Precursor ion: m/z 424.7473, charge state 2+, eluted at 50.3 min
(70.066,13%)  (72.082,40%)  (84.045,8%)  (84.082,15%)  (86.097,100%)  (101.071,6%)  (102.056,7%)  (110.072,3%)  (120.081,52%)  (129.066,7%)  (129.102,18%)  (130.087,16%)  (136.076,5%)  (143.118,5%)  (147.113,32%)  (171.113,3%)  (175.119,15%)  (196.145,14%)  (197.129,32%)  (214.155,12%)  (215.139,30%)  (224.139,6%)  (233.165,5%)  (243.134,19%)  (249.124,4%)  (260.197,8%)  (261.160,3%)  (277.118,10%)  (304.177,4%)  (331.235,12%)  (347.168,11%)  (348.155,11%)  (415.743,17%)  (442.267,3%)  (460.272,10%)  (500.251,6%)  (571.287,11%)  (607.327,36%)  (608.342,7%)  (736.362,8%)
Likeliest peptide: QIFEALK
Chance of being right: 99%
Mods: none
Elemental formula: C40H65N9O11
Calculated monoisotopic mass: 847.4804 Da
Precursor error: -0.4 ppm
Cleavages seen: 4 of 6
Species: Paracoccus denitrificans
Precursor neutral mass: 847.480 Da
Fragment matches:
(70.066,13%) [none]  (72.082,40%) [none]  (84.045,8%) [imm. E-H2O]  (84.082,15%) [imm. K-NH3]  (86.097,100%) [imm. L/I]  (101.071,6%) [a1+]  (102.056,7%) [imm. E]  (110.072,3%) [none]  (120.081,52%) [imm. F]  (129.066,7%) [none]  (129.102,18%) [y1-H2O+]  (130.087,16%) [y1-NH3+]  (136.076,5%) [none]  (143.118,5%) [none]  (147.113,32%) [y1+]  (171.113,3%) [none]  (175.119,15%) [none]  (196.145,14%) [none]  (197.129,32%) [none]  (214.155,12%) [a2+]  (215.139,30%) [none]  (224.139,6%) [b2-H2O+]  (233.165,5%) [int. IF-CO]  (243.134,19%) [none]  (249.124,4%) [int. FE-CO]  (260.197,8%) [y2+]  (261.160,3%) [int. IF]  (277.118,10%) [int. FE]  (304.177,4%) [y5++]  (331.235,12%) [y3+]  (347.168,11%) [none]  (348.155,11%) [int. FEA]  (415.743,17%) [precursor-H2O++]  (442.267,3%) [y4-H2O+]  (460.272,10%) [none]  (500.251,6%) [b4-H2O+]  (571.287,11%) [b5-H2O+]  (607.327,36%) [none]  (608.342,7%) [none]  (736.362,8%) [none]

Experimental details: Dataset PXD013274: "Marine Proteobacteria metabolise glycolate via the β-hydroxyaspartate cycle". organism=Paracoccus denitrificans PD1222. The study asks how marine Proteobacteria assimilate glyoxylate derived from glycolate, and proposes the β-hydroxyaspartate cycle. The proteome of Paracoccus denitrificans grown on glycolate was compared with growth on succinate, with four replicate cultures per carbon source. The sample: strain: PD1222; material: cells; time: mid-exponential phase; extract: SDS lysate, tryptic peptides (SP3). The protease used was trypsin. Mass spectrometer: Q Exactive.